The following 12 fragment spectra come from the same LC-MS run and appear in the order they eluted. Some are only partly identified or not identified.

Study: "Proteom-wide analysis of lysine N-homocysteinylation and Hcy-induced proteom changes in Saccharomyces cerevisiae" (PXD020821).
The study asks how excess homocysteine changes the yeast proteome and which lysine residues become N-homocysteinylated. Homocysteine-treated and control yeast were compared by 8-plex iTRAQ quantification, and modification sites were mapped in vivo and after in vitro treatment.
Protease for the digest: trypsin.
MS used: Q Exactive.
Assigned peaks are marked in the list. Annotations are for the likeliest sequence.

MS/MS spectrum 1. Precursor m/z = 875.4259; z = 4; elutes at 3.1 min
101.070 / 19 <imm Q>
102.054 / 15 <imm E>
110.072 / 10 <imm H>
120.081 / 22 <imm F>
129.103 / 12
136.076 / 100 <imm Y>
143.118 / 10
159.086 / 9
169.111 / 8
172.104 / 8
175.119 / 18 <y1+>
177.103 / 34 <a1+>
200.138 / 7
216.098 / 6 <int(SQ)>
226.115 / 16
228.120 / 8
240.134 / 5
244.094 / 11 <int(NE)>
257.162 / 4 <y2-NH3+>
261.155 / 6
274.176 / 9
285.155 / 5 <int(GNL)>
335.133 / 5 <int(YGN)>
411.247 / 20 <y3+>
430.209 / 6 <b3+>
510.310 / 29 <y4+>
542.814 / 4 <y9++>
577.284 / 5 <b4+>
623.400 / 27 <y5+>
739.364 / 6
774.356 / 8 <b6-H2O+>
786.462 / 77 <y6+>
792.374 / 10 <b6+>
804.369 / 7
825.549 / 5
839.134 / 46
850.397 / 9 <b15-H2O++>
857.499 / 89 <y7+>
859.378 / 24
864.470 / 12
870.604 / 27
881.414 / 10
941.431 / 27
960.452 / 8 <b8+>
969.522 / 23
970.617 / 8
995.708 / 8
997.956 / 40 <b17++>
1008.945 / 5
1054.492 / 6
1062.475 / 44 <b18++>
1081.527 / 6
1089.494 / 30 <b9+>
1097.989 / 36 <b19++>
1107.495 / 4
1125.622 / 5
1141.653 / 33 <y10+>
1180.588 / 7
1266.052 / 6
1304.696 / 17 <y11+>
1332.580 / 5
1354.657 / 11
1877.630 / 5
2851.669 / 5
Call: (+57.02)-FPQFSQPAEGYHGTIYNEAYGNLAYIVHVR (prob. 65%)

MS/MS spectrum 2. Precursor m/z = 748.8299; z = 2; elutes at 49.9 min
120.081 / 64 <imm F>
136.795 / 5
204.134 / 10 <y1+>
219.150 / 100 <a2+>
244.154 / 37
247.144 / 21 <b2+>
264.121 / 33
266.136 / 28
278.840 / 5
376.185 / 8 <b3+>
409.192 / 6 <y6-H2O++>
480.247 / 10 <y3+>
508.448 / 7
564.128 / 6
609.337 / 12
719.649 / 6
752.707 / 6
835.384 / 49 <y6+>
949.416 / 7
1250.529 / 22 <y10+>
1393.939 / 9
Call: FVEGDNPEEFEK(+57.02) (prob. 25%); else FVEGDNPEEFE(+57.02)K (prob. 15%)
Positional isomers that this scan does not fully resolve.

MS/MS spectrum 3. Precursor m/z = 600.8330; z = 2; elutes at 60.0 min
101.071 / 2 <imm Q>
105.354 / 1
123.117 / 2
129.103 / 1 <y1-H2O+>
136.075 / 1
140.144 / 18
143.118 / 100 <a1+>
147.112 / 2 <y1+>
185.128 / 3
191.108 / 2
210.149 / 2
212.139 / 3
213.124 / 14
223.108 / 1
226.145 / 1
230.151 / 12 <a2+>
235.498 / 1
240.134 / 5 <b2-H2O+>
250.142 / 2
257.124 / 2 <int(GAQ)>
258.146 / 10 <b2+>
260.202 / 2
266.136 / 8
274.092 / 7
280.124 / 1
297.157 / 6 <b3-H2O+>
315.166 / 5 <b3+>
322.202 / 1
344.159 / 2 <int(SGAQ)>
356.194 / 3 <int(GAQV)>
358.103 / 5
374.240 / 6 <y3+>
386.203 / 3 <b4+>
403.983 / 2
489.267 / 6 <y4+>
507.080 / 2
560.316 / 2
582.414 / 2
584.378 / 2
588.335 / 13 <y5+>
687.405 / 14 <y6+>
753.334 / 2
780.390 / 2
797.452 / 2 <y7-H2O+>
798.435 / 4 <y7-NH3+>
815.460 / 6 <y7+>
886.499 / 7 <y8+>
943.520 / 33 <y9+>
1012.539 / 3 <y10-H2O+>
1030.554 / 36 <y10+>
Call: (+57.02)-LSGAQVVDNLK (prob. 85%)

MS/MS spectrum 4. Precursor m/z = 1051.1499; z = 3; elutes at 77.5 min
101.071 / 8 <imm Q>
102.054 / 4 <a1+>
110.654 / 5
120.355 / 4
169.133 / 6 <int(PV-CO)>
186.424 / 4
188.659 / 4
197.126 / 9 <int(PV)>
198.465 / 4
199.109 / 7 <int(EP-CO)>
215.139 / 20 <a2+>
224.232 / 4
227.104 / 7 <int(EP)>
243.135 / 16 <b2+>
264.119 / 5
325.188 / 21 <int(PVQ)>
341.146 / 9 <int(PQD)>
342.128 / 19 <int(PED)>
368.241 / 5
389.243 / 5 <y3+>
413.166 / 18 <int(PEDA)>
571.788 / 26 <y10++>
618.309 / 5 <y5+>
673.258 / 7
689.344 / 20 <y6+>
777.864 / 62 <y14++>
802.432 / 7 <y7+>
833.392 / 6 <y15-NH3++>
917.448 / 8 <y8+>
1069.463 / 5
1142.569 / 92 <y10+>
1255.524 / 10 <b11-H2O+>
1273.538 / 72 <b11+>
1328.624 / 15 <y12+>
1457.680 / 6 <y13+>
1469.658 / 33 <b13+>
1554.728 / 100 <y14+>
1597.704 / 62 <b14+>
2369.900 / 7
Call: ELESAAYDH(+57.02)AEPVQPEDAPQDIANDELK (prob. 20%); else ELESAAYDHAE(+57.02)PVQPEDAPQDIANDELK (prob. 10%)
Positional isomers that this scan does not fully resolve.

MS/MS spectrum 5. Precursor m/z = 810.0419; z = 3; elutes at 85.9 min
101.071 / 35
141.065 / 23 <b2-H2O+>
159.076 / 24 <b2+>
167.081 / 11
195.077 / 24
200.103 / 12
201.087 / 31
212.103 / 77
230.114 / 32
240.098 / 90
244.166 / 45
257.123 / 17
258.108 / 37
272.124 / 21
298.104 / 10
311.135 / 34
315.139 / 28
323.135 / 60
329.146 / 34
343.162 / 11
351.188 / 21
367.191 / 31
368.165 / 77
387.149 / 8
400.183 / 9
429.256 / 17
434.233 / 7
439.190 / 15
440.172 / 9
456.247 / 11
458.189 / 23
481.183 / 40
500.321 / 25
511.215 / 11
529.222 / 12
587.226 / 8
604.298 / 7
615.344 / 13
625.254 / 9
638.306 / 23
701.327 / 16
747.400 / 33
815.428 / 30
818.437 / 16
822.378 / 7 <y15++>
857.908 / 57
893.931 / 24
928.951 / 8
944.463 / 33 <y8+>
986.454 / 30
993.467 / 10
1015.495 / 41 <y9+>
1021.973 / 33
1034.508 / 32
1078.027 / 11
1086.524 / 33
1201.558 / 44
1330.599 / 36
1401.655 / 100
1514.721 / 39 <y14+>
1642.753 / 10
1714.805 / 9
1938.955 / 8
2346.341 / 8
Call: SAGN(+0.98)AAGASPEGNAKEARANPEDSR (prob. 35%)

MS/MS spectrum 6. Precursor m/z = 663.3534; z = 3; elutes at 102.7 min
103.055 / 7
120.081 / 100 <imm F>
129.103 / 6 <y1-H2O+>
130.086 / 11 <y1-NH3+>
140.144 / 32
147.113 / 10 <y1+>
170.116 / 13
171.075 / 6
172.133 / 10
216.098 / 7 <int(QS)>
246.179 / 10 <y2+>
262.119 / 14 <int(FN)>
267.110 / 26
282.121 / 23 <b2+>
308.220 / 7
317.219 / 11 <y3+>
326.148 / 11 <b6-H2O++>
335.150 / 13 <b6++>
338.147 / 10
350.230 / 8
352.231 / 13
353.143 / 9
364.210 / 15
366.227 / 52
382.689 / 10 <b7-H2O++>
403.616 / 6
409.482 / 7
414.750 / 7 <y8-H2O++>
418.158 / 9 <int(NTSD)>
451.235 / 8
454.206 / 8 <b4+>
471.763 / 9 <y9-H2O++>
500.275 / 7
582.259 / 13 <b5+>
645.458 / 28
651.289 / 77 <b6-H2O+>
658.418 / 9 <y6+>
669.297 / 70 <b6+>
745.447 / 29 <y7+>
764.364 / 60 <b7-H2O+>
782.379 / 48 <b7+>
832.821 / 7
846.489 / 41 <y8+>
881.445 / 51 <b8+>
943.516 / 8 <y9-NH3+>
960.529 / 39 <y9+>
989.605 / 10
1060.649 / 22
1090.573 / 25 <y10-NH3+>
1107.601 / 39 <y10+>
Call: SH(+57.02)ATQSLVFNTSDILAVK (prob. 35%); else (+57.02)-SHATQSLVFNTSDILAVK (prob. 35%)
Positional isomers that this scan does not fully resolve.

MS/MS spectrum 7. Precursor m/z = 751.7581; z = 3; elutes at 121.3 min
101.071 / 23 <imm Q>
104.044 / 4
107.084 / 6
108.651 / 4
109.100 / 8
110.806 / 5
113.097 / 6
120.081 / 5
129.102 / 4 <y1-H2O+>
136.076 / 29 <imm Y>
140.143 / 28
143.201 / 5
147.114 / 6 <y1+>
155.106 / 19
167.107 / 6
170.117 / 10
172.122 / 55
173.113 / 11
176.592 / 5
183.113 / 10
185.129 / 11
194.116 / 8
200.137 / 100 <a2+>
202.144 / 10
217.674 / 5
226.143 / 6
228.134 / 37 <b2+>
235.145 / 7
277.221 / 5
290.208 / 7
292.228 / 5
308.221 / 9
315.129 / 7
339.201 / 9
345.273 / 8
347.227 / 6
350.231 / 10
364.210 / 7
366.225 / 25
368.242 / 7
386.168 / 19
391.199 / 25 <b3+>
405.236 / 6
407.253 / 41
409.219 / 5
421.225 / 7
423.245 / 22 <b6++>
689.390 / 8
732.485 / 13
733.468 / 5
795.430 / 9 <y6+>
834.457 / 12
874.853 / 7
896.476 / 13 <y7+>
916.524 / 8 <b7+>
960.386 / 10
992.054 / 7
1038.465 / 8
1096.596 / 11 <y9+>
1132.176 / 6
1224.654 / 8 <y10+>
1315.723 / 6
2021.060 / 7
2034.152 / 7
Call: NLYVIK(+114.04)ALQSLTSK(+114.04)GYVK (prob. 70%); else NLYVIK(+114.04)ALQSLTSKGYVK(+114.04) (prob. 15%)
Positional isomers that this scan does not fully resolve.

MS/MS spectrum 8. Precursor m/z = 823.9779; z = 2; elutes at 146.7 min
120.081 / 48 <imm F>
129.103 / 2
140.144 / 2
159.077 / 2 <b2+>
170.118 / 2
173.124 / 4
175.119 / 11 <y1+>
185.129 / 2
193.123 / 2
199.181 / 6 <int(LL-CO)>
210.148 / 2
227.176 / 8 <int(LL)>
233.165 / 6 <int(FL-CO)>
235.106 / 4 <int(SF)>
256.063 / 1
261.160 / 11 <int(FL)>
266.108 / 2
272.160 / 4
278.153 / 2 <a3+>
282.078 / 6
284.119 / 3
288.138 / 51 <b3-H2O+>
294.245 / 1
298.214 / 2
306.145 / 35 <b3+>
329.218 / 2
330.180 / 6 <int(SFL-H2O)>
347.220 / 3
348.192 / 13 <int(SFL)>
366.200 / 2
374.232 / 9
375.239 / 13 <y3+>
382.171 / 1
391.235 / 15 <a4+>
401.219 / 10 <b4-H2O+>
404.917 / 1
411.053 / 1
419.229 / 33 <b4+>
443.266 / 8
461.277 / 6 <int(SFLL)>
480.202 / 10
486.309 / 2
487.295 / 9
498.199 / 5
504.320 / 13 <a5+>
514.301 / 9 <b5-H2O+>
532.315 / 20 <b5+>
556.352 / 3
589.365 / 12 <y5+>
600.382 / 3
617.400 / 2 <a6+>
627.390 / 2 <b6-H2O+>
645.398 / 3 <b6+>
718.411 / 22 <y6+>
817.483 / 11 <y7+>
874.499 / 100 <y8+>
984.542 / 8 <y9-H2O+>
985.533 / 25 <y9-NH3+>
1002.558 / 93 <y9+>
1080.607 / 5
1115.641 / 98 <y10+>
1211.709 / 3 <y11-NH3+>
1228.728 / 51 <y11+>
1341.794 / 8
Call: ASFLLLQGVETLSLR (prob. 99%)

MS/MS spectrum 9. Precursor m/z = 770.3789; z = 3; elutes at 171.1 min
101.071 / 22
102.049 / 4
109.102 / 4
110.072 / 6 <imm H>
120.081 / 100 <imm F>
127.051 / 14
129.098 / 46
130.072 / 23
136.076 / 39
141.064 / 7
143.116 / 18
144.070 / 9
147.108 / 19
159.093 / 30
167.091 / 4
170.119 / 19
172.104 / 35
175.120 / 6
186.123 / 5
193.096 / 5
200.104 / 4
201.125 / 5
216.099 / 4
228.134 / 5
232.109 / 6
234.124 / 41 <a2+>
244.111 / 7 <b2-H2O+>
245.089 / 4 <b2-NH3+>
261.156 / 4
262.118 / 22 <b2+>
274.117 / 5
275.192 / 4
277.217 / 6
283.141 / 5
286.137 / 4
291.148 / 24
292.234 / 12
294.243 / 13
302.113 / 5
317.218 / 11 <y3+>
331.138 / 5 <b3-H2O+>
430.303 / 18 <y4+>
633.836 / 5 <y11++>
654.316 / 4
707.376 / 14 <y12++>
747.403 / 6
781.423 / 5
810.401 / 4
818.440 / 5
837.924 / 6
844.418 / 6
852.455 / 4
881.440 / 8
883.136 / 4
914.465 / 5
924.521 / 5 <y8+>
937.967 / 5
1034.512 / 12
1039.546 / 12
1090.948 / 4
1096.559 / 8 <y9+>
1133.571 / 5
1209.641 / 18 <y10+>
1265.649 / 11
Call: NFSATGNFGFGID(+57.02)EHIDLGIK (prob. 20%); else NFSATGNFGFGIDEH(+57.02)IDLGIK (prob. 10%)
Positional isomers that this scan does not fully resolve.

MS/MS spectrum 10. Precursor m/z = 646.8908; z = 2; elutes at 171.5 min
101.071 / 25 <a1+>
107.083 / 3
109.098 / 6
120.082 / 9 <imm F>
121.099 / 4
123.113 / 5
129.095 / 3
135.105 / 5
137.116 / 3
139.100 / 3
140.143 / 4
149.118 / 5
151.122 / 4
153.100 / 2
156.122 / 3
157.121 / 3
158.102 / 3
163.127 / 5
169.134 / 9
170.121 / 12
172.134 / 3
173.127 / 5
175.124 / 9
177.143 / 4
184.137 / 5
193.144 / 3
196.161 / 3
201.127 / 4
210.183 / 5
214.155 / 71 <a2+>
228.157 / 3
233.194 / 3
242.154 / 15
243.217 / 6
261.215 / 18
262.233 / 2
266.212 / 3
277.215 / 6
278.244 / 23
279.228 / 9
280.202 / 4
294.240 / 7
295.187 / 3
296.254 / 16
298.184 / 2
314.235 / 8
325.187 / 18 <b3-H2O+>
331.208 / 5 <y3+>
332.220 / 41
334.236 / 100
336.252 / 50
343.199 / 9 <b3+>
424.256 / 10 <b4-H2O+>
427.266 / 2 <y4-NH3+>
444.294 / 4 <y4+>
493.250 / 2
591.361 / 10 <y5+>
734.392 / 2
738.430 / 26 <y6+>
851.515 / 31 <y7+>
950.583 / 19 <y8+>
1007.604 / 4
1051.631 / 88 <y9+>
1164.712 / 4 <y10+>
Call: (+57.02)-AITVLFFIGVR (prob. 85%)

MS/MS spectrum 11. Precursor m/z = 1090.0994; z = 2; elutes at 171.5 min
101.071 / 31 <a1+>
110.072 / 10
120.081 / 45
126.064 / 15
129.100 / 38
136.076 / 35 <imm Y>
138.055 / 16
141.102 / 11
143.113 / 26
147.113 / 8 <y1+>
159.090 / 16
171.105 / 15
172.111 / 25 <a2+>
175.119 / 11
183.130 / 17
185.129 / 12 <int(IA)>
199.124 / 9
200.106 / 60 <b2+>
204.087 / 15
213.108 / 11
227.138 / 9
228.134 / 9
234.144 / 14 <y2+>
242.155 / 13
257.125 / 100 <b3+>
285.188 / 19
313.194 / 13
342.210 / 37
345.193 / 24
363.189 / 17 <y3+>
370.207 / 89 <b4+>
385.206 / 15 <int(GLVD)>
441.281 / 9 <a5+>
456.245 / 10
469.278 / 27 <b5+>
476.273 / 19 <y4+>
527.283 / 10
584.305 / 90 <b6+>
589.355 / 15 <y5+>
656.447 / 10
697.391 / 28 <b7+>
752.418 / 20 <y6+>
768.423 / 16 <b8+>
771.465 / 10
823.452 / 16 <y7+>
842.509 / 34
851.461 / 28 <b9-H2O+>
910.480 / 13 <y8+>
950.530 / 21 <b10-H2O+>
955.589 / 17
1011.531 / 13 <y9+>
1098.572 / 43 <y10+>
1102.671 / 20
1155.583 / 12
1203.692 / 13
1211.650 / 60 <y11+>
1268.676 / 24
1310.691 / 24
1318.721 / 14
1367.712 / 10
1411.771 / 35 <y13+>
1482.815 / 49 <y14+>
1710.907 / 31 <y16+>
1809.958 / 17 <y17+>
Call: (+57.02)-AAGLVDIATVLSTSAYLIESK (prob. 75%)

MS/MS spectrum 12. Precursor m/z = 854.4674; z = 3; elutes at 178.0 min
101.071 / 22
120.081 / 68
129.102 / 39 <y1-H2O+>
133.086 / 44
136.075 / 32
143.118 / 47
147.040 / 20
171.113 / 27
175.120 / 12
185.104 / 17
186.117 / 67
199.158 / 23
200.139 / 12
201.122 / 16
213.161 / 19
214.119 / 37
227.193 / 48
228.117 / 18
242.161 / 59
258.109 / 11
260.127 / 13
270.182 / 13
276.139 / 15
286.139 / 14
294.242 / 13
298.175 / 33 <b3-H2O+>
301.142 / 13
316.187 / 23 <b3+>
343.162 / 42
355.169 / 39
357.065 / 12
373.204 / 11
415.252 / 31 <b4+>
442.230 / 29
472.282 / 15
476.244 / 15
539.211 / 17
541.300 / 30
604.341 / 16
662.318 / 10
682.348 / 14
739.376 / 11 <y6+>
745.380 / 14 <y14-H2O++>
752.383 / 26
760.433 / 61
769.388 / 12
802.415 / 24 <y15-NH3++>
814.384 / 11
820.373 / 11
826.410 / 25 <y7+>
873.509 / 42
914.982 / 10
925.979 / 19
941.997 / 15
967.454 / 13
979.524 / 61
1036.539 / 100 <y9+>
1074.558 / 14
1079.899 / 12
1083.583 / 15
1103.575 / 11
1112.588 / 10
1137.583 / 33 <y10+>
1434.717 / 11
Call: TTIVVVAEGAIAADLTPISPSDVH(+57.02)K (prob. 30%); else TTIVVVAEGAIAADLTPISPSD(+57.02)VHK (prob. 5%)
Positional isomers that this scan does not fully resolve.